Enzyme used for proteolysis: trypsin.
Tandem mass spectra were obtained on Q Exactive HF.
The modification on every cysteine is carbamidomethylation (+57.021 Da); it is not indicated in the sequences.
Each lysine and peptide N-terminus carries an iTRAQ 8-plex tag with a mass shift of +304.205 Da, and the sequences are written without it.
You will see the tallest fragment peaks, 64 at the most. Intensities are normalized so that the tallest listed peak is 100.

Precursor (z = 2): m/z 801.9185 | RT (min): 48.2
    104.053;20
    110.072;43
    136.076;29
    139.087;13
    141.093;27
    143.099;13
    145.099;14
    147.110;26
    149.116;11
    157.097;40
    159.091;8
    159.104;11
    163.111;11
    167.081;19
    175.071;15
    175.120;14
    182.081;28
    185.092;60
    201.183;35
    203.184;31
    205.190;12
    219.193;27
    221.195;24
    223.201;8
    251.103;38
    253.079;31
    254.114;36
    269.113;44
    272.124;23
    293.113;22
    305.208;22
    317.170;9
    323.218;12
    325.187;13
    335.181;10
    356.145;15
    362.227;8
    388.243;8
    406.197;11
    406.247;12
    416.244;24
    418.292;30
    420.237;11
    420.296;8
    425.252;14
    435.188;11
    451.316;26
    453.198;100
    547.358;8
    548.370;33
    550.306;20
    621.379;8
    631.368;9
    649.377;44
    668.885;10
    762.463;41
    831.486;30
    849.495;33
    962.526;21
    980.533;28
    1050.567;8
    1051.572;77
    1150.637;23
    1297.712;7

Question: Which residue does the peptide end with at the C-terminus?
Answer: Tyrosine, i.e. Y.

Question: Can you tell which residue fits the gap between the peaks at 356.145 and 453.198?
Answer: The difference is 97.053, which corresponds to proline (P), residue mass 97.053.

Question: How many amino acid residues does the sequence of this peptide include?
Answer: Its length is 13 residues.

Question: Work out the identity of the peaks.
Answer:
182.081	y1 +Y
269.113	y2 +S
356.145	y3 +S
453.198	y4 +P
550.306	b3 +TGS
649.377	b4 +V
762.463	b5 +I
849.495	b6 +S
980.533	b7 +M
1051.572	b8 +A
1150.637	b9 +V
251.103	y2-18
435.188	y4-18
631.368	b4-18
831.486	b6-18
962.526	b7-18
157.097	int. PS-28
167.081	int. PS-18
175.071	int. SS
185.092	int. PS
254.114	int. PSS-18
272.124	int. PSS
104.053	imm. M
136.076	imm. Y

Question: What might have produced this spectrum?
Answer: TGSVISMAVPSSY
ID confidence: near certain
Other possibilities: none close

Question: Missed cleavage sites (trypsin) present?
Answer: None were missed.

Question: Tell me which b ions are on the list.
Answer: b3, b4, b5, b6, b7, b8 and b9.

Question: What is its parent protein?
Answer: RNA-directed DNA polymerase (C7M84_000821, A0A423TVE1), residues 1243 to 1255; the same sequence is also encoded elsewhere (other genes: 1).